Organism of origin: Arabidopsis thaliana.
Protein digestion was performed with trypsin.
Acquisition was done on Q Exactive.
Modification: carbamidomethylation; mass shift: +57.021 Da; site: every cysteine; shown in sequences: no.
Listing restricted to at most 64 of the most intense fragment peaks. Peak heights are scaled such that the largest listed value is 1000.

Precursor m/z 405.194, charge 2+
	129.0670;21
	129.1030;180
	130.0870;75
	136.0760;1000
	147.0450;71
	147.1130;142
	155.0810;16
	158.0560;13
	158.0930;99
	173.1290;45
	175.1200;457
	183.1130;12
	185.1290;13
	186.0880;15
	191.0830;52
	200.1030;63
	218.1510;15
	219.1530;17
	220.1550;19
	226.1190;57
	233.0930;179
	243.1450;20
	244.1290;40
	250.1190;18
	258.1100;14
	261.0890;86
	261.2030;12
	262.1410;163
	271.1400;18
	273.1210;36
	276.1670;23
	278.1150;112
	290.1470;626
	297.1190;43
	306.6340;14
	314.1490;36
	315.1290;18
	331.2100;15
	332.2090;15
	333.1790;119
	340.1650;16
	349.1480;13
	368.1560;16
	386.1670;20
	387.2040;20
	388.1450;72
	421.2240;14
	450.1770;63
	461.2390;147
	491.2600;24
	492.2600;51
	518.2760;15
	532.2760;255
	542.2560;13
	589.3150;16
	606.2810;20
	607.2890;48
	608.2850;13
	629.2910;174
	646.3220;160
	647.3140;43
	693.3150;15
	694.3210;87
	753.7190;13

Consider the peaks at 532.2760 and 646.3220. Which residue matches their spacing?
The gap comes to 114.0460. The residue that fits is asparagine (N), residue mass 114.0429.

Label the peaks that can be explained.
136.0760 is Imm-Y, 532.2760 is y(6), 129.1030 is y(1)-H2O, 629.2910 is y(7)-NH3, 262.1410 is y(2), 646.3220 is y(7), 461.2390 is y(5), 147.1130 is y(1), 333.1790 is y(3), 278.1150 is b(2), 158.0930 is internal NA-CO, 261.0890 is b(2)-NH3, 130.0870 is y(1)-NH3, 200.1030 is internal AGA, 244.1290 is y(2)-H2O, 314.1490 is internal NAGA, 129.0670 is internal AG, 271.1400 is internal AGAA, 250.1190 is a(2), 315.1290 is internal GAAD, 186.0880 is internal NA, 258.1100 is internal AAD

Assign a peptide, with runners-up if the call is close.
1. YNAGAADK (high, 99%)

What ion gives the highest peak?
The annotation at m/z 136.0760 is Imm-Y, which stands for the immonium ion of tyrosine.